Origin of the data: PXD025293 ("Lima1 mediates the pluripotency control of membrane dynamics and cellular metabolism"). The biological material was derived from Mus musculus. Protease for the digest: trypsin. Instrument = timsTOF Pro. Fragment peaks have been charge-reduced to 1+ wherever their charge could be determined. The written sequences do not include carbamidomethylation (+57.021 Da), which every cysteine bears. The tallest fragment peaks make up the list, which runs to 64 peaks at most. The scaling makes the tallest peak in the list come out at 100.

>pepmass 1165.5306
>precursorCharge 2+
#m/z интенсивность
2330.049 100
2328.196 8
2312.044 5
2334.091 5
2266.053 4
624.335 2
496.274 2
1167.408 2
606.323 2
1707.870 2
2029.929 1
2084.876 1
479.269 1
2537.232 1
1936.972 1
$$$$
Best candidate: YHFNLSTSTHDFPAM[+15.9949]FGDVK, 55%; else other, 45%
Measured neutral mass: 2329.047 Da
Assignments: y_18 at 2029.929, b_18 at 2084.876, parent at 2330.049